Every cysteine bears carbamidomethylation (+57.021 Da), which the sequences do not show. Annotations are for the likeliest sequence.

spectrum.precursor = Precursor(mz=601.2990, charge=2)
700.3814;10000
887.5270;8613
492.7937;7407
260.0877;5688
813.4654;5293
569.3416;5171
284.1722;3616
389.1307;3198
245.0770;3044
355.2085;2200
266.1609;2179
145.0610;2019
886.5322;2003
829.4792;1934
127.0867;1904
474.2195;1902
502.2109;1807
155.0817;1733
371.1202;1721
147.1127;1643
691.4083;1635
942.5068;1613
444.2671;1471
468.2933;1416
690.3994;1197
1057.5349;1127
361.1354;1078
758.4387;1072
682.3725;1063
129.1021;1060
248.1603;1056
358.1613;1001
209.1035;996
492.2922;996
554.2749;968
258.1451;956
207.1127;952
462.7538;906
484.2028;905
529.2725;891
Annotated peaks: 129.1021 -> y1-H2O, 145.0610 -> b2, 147.1127 -> y1, 209.1035 -> int AH, 245.0770 -> int DE, 260.0877 -> b3, 266.1609 -> y2-H2O, 284.1722 -> y2, 355.2085 -> y3, 358.1613 -> int DEL, 361.1354 -> a4, 371.1202 -> b4-H2O, 389.1307 -> b4, 462.7538 -> y8-H2O 2+, 468.2933 -> y4, 474.2195 -> a5, 484.2028 -> b5-H2O, 502.2109 -> b5, 529.2725 -> y9 2+, 569.3416 -> y5, 682.3725 -> y6-H2O, 700.3814 -> y6, 813.4654 -> y7, 942.5068 -> y8, 1057.5349 -> y9
Sequence: SGDELMTLAHK - almost certain
Molecular formula: C50H84N14O18S
Monoisotopic mass: 1200.5809 Da
Share of listed intensity explained: 64%
Bonds covered: 9 of 10
Protein: Serine-threonine kinase receptor-associated protein (STRAP, Q9Y3F4)
Location: 90-100
Taxon: Homo sapiens
Observed mass: 1200.583 Da
Order not fixed by the main ion series: S1-G2

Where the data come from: The sample was obtained from Homo sapiens. Which fragmentation method? HCD.